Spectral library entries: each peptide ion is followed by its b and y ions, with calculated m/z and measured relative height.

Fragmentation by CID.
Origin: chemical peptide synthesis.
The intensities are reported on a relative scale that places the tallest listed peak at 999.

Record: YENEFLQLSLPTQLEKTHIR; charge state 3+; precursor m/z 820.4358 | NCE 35
288.203 = 25 "y2"
293.113 = 62 "b2"
327.706 = 25 "y5^2"
407.156 = 50 "b3"
425.262 = 100 "y3"
512.799 = 12 "y8^2"
526.310 = 50 "y4"
536.199 = 75 "b4"
563.322 = 12 "y9^2"
611.849 = 337 "y10^2"
654.405 = 100 "y5"
668.391 = 237 "y11^2"
683.267 = 100 "b5"
711.907 = 662 "y12^2"
768.449 = 587 "y13^2"
783.447 = 62 "y6"
796.351 = 87 "b6"
832.478 = 162 "y14^2"
889.020 = 837 "y15^2"
896.531 = 25 "y7"
924.410 = 50 "b7"
962.554 = 737 "y16^2"
967.499 = 12 "b16^2"
1018.023 = 275 "b17^2"
1024.590 = 12 "y8"
1027.076 = 225 "y17^2"
1037.494 = 100 "b8"
1084.097 = 999 "y18^2"
1086.552 = 25 "b18^2"
1124.526 = 137 "b9"
1125.637 = 37 "y9"
1143.094 = 25 "b19^2"
1148.618 = 75 "y19^2"
1222.690 = 100 "y10"
1237.610 = 25 "b10"

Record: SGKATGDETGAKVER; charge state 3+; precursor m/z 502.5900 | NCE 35
175.119 = 30 "y1"
266.166 = 20 "y4^2"
273.156 = 40 "b3"
301.685 = 30 "y5^2"
304.162 = 20 "y2"
330.195 = 60 "y6^2"
344.193 = 100 "b4"
373.669 = 10 "b8^2"
380.719 = 470 "y7^2"
403.230 = 80 "y3"
424.193 = 40 "b9^2"
445.241 = 240 "b5"
488.223 = 40 "b11^2"
531.325 = 260 "y4"
552.270 = 10 "b12^2"
581.789 = 559 "y11^2"
602.362 = 60 "y5"
617.289 = 999 "b7"
659.383 = 80 "y6"
666.326 = 30 "b14^2"
681.355 = 40 "y13^2"
746.332 = 90 "b8"
760.431 = 30 "y7"
889.474 = 10 "y8"
975.438 = 10 "b11"

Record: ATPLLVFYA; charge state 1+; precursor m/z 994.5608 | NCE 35
496.313 = 60 "b5"
595.381 = 290 "b6"
612.339 = 10 "y5"
725.423 = 20 "y6"
742.450 = 420 "b7"
822.476 = 240 "y7"
905.513 = 999 "b8"

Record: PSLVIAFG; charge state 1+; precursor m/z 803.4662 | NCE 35
298.176 = 70 "b3"
397.245 = 220 "b4"
407.229 = 30 "y4"
506.297 = 20 "y5"
510.329 = 350 "b5"
581.366 = 699 "b6"
728.434 = 999 "b7"

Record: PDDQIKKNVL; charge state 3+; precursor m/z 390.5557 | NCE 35
132.102 = 92 "y1"
213.087 = 92 "b2"
231.170 = 31 "y2"
301.205 = 31 "y5^2"
328.114 = 261 "b3"
345.213 = 77 "y3"
349.179 = 46 "b6^2"
357.747 = 138 "y6^2"
413.227 = 307 "b7^2"
421.777 = 215 "y7^2"
456.173 = 169 "b4"
470.248 = 277 "b8^2"
473.308 = 77 "y4"
479.290 = 430 "y8^2"
519.783 = 492 "b9^2"
536.803 = 999 "y9^2"
569.257 = 61 "b5"
601.403 = 61 "y5"
697.352 = 15 "b6"

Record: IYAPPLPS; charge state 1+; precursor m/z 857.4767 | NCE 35
413.239 = 10 "y4"
510.292 = 999 "y5"
542.297 = 10 "b5"
581.329 = 180 "y6"
655.381 = 569 "b6"
744.393 = 20 "y7"
752.434 = 20 "b7"

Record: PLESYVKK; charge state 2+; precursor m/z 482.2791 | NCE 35
147.113 = 50 "y1"
211.144 = 240 "b2"
275.208 = 50 "y2"
312.689 = 10 "y5^2"
340.187 = 170 "b3"
374.276 = 30 "y3"
409.226 = 10 "b7^2"
427.219 = 40 "b4"
433.753 = 70 "y7^2"
537.340 = 50 "y4"
590.282 = 70 "b5"
624.372 = 290 "y5"
689.350 = 180 "b6"
753.414 = 999 "y6"
817.445 = 150 "b7"
866.498 = 250 "y7"

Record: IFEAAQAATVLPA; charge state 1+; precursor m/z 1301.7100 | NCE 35
731.372 = 20 "b7"
802.409 = 70 "b8"
903.457 = 50 "b9"
1002.525 = 350 "b10"
1115.609 = 999 "b11"
1212.662 = 20 "b12"

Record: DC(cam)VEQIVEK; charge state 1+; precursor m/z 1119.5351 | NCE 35
375.224 = 150 "y3"
488.308 = 210 "y4"
504.176 = 210 "b4"
616.366 = 250 "y5"
632.234 = 290 "b5"
745.319 = 999 "b6"
844.387 = 579 "b7"
973.430 = 310 "b8"
1004.508 = 879 "y8"

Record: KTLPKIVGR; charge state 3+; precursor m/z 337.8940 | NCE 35
222.650 = 849 "y4^2"
232.140 = 350 "y2"
284.694 = 100 "b5^2"
331.209 = 849 "y3"
391.766 = 250 "y7^2"
442.290 = 999 "y8^2"
444.293 = 400 "y4"
568.382 = 300 "b5"

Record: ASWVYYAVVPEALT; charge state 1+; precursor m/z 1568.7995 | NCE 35
530.282 = 30 "y5"
629.350 = 50 "y6"
728.419 = 20 "y7"
770.351 = 40 "b6"
799.456 = 10 "y8"
841.388 = 70 "b7"
940.456 = 360 "b8"
962.519 = 20 "y9"
1039.525 = 999 "b9"
1125.583 = 20 "y10"
1136.578 = 10 "b10"
1265.620 = 30 "b11"
1336.657 = 200 "b12"
1449.741 = 420 "b13"

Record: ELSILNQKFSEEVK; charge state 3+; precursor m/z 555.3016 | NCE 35
243.134 = 20 "b2"
246.181 = 20 "y2"
369.687 = 20 "y6^2"
433.735 = 20 "y7^2"
497.764 = 40 "y8^2"
504.266 = 10 "y4"
537.303 = 30 "b9^2"
591.298 = 80 "y5"
611.327 = 999 "y10^2"
667.869 = 70 "y11^2"
711.385 = 140 "y12^2"
738.367 = 130 "y6"
866.462 = 20 "y7"